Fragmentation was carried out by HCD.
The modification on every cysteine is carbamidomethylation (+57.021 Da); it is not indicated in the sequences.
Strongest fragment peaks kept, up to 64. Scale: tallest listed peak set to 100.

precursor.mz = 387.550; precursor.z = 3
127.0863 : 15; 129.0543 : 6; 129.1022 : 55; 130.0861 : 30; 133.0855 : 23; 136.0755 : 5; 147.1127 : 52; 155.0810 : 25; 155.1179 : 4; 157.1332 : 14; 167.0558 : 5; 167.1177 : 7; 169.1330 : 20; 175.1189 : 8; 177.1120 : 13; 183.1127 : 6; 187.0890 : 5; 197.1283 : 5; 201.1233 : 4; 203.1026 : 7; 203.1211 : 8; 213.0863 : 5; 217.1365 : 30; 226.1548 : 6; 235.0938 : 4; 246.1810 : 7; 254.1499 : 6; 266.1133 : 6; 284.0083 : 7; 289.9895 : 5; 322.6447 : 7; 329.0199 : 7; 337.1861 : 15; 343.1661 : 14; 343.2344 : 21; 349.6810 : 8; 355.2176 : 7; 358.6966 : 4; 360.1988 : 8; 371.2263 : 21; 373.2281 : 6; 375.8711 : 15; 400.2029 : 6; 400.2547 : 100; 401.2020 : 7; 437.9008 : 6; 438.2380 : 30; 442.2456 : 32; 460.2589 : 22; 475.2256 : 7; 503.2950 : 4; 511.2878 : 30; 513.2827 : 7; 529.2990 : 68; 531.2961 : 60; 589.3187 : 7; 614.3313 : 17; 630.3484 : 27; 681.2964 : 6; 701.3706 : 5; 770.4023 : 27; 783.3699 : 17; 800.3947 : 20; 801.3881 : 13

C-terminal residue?
K, that is, lysine.

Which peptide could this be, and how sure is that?
#1 KMISATEGPVK: 99%

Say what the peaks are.
mz,ion
400.2547,y4
529.2990,y5
531.2961,b5
129.1022,y1-H2O
147.1127,y1
442.2456,b4-H2O
511.2878,y5-H2O
130.0861,y1-NH3
630.3484,y6
770.4023,y8-H2O
155.0810,internal GP
460.2589,b4
343.2344,y3
169.1330,internal PV-CO
800.3947,b8-H2O
614.3313,b6-H2O
127.0863,internal GP-CO
801.3881,b8-NH3
355.2176,b3-H2O
513.2827,b5-H2O
246.1810,y2
373.2281,b3
254.1499,internal GPV
183.1127,internal IS-H2O
197.1283,internal PV
201.1233,internal IS

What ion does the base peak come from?
The signal at m/z 400.2547 corresponds to y4, namely the last 4 residues (GPVK), charge 1+.

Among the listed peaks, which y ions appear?
y1, y2, y3, y4, y5 and y6.

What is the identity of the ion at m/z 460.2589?
The signal at m/z 460.2589 corresponds to b4, namely the first 4 residues (KMIS), charge 1+.